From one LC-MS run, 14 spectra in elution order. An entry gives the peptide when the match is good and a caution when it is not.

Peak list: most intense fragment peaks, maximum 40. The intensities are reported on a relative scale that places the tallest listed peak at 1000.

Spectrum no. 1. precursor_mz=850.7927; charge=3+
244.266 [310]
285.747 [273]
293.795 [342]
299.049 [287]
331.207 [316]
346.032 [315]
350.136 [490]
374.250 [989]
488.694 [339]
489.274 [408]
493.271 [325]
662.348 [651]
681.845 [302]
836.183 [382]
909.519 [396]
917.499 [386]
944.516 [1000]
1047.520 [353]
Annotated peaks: 944.516 y18++ | 374.250 y3 | 662.348 b6 | 350.136 internal AYD | 489.274 y4 | 917.499 y8 | 493.271 internal PPGGAL
Proposed sequence: KAYDALPPGGALIVHESLIDDARK at M+1
Confidence in the match: 60%

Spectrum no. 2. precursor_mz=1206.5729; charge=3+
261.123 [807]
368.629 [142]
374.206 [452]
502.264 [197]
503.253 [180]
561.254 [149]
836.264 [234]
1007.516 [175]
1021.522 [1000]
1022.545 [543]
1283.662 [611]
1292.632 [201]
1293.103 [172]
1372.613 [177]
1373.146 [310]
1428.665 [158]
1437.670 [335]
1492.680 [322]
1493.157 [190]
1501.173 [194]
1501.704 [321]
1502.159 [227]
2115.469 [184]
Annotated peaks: 1021.522 y9 | 1283.662 y11 | 374.206 internal PYL | 1492.680 y26-NH3++ | 1292.632 y23++ | 502.264 y9-H2O++ | 1501.173 y26++ | 503.253 b4 | 1372.613 y24++ | 1428.665 y25-NH3++ | 561.254 y5
Proposed sequence: LEPYLQEC(cam)GYSTYHTGPTHVYVPHLIGEEAR at M+1
Confidence in the match: 60%

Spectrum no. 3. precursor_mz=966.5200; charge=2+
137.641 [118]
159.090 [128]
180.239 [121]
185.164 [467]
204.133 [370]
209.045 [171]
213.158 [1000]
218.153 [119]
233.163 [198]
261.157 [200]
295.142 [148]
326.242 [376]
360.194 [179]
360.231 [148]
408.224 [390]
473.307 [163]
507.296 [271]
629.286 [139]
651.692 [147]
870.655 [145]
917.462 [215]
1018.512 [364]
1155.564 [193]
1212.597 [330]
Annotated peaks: 213.158 b2 | 185.164 a2 | 408.224 internal IFF | 326.242 b3 | 204.133 y2 | 1018.512 y10 | 1212.597 y12 | 507.296 internal VIFF | 917.462 y9 | 261.157 internal IF | 233.163 internal IF-CO | 1155.564 y11 | 473.307 b4 | 295.142 internal FF | 629.286 y6-NH3
Proposed sequence: LVIFFVGHTGLTQDAQGK at M+1
Confidence in the match: 90%

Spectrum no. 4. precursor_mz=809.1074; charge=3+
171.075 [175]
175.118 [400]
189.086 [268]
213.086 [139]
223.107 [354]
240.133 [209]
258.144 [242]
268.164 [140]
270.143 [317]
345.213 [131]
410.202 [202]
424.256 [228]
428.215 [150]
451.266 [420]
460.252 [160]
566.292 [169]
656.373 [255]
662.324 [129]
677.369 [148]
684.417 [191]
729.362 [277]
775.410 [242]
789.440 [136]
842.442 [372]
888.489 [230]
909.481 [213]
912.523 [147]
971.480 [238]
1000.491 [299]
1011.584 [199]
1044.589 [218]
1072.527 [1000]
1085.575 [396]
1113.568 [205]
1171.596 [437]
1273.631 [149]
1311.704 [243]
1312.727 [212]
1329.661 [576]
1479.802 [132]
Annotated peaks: 1085.575 a10 | 1000.491 b9 | 656.373 b6 | 775.410 y8 | 888.489 y9 | 1044.589 y11 | 1113.568 b10 | 460.252 y5 | 662.324 y7
Proposed sequence: TTRPVTPSC(cam)IPGLGVIIMAAGQGK at M+1
Confidence in the match: 90%

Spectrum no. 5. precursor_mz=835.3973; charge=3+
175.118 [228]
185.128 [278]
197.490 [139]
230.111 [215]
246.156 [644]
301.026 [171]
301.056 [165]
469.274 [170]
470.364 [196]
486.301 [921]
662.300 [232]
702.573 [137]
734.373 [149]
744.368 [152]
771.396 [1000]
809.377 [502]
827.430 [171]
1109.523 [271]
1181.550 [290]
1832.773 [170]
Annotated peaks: 246.156 y2 | 809.377 b8 | 1109.523 b11 | 662.300 y6 | 175.118 y1 | 230.111 internal GAT
Proposed sequence: STYTDLAGATQTIAATQFEATDAR at M+1
Confidence in the match: 50%
Close rivals: STYTDLAGATQ(deam)TIAATQFEATDAR (5%)
A deamidated peptide is hard to tell from a heavier isotope of the unmodified one.

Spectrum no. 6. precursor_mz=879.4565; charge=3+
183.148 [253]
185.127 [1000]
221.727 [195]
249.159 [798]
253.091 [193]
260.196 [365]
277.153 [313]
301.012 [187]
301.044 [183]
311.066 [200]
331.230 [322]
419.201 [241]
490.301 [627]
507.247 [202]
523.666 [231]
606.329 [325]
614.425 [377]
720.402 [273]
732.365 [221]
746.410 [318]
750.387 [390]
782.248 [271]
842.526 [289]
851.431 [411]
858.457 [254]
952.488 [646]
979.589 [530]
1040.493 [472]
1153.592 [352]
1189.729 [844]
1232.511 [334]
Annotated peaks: 185.127 b2 | 1189.729 y11 | 490.301 y9++ | 979.589 y9 | 614.425 y6 | 260.196 y2 | 1232.511 b11 | 331.230 y3 | 842.526 y8 | 253.091 internal HD
Proposed sequence: IAFSGC(cam)LHDC(cam)ALTPIHDIGLLALK at M+1
Confidence in the match: 90%

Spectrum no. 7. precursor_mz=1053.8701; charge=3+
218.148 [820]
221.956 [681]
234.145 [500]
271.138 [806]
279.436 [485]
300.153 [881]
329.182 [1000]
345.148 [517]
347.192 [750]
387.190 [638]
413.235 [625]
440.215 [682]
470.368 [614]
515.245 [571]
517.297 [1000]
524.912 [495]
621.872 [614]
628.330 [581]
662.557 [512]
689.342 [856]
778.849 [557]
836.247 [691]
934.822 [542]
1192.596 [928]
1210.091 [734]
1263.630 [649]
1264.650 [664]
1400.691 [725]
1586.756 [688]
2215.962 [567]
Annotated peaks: 329.182 y3-H2O | 517.297 y5 | 1192.596 y12 | 300.153 internal ALD | 689.342 y7 | 218.148 y2 | 271.138 internal AAQ | 347.192 y3 | 1400.691 y14 | 1263.630 y13 | 413.235 b4 | 628.330 b7
Proposed sequence: LALDSAGIAAAQVDYINAHATSTTIGDAVEAK at M+2
Confidence in the match: 80%
Close rivals: LALDSAGIAAAQVDYIN(deam)AHATSTTIGDAVEAK at M+1 (10%)
A deamidated peptide is hard to tell from a heavier isotope of the unmodified one.

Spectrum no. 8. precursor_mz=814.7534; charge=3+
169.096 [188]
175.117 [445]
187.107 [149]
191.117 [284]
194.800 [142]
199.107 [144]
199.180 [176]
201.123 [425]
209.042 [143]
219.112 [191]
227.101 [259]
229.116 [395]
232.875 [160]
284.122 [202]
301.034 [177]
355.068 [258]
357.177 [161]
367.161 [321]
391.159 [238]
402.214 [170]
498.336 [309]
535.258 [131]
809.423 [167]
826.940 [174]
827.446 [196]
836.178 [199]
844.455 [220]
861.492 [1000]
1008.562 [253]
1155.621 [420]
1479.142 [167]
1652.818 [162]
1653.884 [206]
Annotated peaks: 861.492 y7 | 175.117 y1 | 201.123 internal VE-CO | 1155.621 y9 | 229.116 internal VE | 498.336 y4 | 191.117 a2 | 227.101 internal PE | 1008.562 y8 | 391.159 b4 | 844.455 y7-NH3 | 284.122 internal PEG | 827.446 y14++ M+1 | 219.112 b2 | 826.940 y14++ | 199.107 internal PE-CO
Proposed sequence: FAGDVEAVPEGTIFFPHEPILR at M+1
Confidence in the match: 90%

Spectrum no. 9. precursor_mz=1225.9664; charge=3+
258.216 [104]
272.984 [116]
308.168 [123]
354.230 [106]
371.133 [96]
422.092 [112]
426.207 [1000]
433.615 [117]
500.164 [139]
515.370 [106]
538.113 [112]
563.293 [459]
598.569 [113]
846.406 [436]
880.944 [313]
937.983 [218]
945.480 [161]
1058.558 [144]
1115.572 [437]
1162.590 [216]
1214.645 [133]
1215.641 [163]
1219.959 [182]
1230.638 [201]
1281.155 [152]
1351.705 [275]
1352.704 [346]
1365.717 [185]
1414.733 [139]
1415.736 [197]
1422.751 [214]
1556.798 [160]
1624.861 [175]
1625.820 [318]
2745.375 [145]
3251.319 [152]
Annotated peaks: 426.207 b4 | 563.293 y5 | 1115.572 y11 | 846.406 y8 | 1352.704 y13 M+1 | 880.944 b16++ | 1351.705 y13 | 1422.751 y14 | 1230.638 b22++ | 1624.861 y30++ | 1215.641 y12 M+1 | 945.480 y9 | 1414.733 b26++ | 1214.645 y12
Proposed sequence: RGPDGPIETPHQLAQYLLQHAHVAVVPGEPFGSR at M+2
Confidence in the match: 65%
Close rivals: RGPDGPIETPHQLAQYLLQ(deam)HAHVAVVPGEPFGSR at M+1 (10%); RGPDGPIETPHQLAQ(deam)YLLQHAHVAVVPGEPFGSR at M+1 (5%); RGPDGPIETPHQ(deam)LAQYLLQHAHVAVVPGEPFGSR at M+1 (5%)
A deamidated peptide is hard to tell from a heavier isotope of the unmodified one.

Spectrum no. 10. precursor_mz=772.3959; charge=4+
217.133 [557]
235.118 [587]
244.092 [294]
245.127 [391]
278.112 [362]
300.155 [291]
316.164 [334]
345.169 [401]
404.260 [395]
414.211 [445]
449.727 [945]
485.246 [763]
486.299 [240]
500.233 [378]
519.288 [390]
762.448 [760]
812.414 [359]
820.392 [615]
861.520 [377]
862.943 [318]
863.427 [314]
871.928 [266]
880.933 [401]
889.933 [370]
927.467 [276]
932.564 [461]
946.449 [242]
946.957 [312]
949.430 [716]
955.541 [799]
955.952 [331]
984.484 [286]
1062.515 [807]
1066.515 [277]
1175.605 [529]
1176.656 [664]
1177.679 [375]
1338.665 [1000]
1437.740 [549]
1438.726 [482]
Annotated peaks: 449.727 b8++ | 485.246 b9++ | 762.448 y6 | 1176.656 y10 | 235.118 b2 | 932.564 y8 | 414.211 b7++ | 880.933 b17-H2O++ | 345.169 b3-H2O | 500.233 b4 | 861.520 y7 | 889.933 b17++ | 316.164 internal PFA | 946.957 b18-NH3++ | 300.155 b5++ | 946.449 b18-H2O++
Proposed sequence: HPQHVVEAALAGGHIC(cam)TMPFAVFQQLVK at M+1
Confidence in the match: 90%

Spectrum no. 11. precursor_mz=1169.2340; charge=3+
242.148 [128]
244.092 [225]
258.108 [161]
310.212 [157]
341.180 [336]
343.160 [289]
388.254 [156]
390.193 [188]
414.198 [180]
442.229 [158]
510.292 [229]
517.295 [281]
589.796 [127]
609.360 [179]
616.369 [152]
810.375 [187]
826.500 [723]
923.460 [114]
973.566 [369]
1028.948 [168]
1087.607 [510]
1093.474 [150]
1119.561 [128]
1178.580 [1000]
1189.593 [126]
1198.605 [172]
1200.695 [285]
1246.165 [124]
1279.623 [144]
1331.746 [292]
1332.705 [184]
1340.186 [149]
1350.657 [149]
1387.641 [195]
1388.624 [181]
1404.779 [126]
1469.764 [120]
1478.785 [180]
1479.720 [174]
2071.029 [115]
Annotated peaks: 826.500 y8 | 1087.607 y10 | 973.566 y9 | 341.180 internal PDK | 1331.746 y12 | 343.160 internal LND | 1200.695 y11 | 517.295 y5 | 510.292 internal PLVEA | 1387.641 b12 | 1388.624 b24++ | 1478.785 y13 | 609.360 internal PLVEAV | 442.229 b4 | 310.212 internal PLV | 388.254 y4 | 616.369 y6 | 242.148 internal AVA
Proposed sequence: VLNDPDKPC(cam)YGQFGGQYSFMINFPLVEAVAK at M+1
Confidence in the match: 90%

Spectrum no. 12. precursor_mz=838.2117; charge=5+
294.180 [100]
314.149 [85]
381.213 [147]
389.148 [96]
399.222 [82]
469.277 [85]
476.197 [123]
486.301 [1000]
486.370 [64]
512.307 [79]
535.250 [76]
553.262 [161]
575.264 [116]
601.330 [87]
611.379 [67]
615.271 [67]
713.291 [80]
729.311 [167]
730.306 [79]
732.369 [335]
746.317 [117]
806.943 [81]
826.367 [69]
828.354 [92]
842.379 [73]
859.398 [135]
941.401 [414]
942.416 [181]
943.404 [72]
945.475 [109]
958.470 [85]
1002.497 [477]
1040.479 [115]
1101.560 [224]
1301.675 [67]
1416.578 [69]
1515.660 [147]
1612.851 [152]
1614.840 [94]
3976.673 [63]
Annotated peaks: 486.301 y4 | 1002.497 y9 | 732.369 y6 | 1101.560 y10 | 553.262 internal PDPATA | 1612.851 y15 | 859.398 b8 | 476.197 internal PFC(cam)A | 746.317 b7 | 575.264 internal PFC(cam)AV | 945.475 y8 | 389.148 internal C(cam)LD | 601.330 y5 | 958.470 b9 | 469.277 y4-NH3 | 399.222 internal PTLS | 806.943 y15++ | 512.307 internal PTLSL | 842.379 b8-NH3 | 1301.675 y12 | 615.271 b6
Proposed sequence: AINNSDMLVVPDPATAC(cam)LDPFC(cam)AVPTLSLVGNVMDPITR at M+3
Confidence in the match: 90%

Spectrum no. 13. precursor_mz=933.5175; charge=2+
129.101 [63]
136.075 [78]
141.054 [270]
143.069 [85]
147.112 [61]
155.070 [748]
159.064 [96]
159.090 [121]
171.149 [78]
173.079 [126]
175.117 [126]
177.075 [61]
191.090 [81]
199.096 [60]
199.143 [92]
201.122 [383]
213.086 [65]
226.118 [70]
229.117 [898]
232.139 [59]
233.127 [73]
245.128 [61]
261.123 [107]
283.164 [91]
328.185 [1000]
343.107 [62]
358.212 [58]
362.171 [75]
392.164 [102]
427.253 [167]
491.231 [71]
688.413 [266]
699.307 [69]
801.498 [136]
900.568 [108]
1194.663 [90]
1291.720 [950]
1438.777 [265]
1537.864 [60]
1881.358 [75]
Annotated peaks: 328.185 b3 | 1291.720 y11 | 229.117 b2 | 201.122 a2 | 688.413 y6 | 1438.777 y12 | 427.253 b4 | 801.498 y7 | 175.117 y1 | 900.568 y8 | 261.123 internal PY | 392.164 internal PYM | 199.143 internal VV | 1194.663 y10 | 171.149 internal VV-CO | 136.075 imm Y | 233.127 internal PY-CO | 491.231 internal PYMV | 245.128 internal FP | 1537.864 y13 | 232.139 y2 | 358.212 internal PLF
Proposed sequence: DIVVFPYMVLPLFVGR at M+1
Confidence in the match: 99%

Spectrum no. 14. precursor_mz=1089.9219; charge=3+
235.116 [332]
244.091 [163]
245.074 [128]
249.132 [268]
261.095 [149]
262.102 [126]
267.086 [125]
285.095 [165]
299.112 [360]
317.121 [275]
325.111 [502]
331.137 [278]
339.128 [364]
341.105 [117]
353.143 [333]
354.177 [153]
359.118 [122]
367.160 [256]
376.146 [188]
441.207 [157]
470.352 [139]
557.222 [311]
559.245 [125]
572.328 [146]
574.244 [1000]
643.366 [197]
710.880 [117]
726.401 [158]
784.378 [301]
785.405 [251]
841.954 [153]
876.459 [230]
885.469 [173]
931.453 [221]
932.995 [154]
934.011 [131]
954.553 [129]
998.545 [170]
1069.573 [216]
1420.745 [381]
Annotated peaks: 574.244 y5 | 557.222 y5-NH3 | 784.378 y7 | 785.405 b14++ | 876.459 b16-H2O++ | 931.453 y8 | 1069.573 b10 | 643.366 b6 | 376.146 y3 | 885.469 b16++ | 998.545 b18++ | 244.091 y2-H2O | 726.401 b7-H2O | 441.207 internal PTNQ | 932.995 b17-H2O++ | 841.954 b15++ | 354.177 internal PQQ | 572.328 b5 | 954.553 b9 | 245.074 y2-NH3 | 262.102 y2 | 359.118 y3-NH3
Proposed sequence: AHHLLATPIDPQQFLSILQVLFPLPTNQD at M+1
Confidence in the match: 90%

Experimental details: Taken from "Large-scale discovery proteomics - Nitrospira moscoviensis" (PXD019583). The biological material was derived from Nitrospira moscoviensis. The digest was prepared with trypsin. Recorded on Q Exactive.